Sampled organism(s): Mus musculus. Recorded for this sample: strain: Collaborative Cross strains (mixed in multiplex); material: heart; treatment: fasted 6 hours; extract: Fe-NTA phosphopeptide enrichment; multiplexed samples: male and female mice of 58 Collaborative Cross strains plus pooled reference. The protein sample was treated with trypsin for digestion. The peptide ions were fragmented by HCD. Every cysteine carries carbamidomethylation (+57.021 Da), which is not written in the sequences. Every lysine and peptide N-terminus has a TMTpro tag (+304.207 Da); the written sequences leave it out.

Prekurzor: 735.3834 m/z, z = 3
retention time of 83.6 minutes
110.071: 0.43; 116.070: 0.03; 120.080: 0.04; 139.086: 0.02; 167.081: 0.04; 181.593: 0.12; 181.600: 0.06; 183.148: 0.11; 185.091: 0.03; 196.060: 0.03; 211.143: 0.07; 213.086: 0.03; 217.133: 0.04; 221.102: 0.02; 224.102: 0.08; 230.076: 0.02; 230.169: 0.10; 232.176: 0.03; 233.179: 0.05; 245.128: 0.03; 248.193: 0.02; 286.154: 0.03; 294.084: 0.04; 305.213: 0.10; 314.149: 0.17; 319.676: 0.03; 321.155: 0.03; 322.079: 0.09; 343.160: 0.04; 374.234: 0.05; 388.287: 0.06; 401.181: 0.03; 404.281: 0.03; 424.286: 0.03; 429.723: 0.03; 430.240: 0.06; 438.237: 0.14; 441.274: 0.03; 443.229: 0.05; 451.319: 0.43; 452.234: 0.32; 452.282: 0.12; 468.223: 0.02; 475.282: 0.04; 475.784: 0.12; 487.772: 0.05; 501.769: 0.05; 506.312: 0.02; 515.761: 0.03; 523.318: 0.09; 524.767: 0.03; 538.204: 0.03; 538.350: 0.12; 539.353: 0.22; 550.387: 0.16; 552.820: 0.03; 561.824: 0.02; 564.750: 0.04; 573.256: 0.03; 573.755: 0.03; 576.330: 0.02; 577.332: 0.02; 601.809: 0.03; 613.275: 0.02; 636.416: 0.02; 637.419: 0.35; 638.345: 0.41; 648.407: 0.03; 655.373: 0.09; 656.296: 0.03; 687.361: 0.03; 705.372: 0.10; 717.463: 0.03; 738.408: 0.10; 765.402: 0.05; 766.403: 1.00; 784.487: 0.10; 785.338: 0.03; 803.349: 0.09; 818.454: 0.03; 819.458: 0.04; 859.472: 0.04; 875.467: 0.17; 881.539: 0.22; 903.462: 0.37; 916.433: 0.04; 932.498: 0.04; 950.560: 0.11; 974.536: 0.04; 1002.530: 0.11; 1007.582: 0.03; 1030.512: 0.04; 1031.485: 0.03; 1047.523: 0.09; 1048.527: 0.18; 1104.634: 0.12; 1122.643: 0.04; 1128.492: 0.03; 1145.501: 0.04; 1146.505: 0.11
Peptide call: FADQHVPGS[Phospho]PFSVK
ID confidence: 0.99
PTMs: phosphorylation on S9; Molecular formula: C86[13C]14H153N20[15N]4O29P; Theoretical neutral mass: 2203.1324 Da; Precursor mass error: -1.8 ppm; Share of listed intensity explained: 62%; Backbone bonds with an ion: 12 of 13; Neutral mass: 2203.128 Da; Order not shown by the fragments: P7-G8
Peak identities: imm(H) 110.071; imm(F) 120.080; PF-CO internal 217.133; PF internal 245.128; cleaved tag 305.213; PGS[Phospho] internal 322.079; a_1 424.286; y_5^2 441.274; b_5-H2O^2 443.229; y_1 451.319; b_5^2 452.234; b_1 452.282; y_6-H3PO4^2 475.784; b_6^2 501.769; b_2 523.318; y_6^2 524.767; y_2 550.387; y_8-H3PO4^2 552.820; y_8^2 601.809; y_3 637.419; b_3 638.345; a_4 738.408; b_4 766.403; y_4 784.487; a_5 875.467; y_5 881.539; b_5 903.462; y_6-H3PO4 950.560; a_6 974.536; b_6 1002.530; y_7-H3PO4 1007.582; y_6 1048.527; y_8-H3PO4 1104.634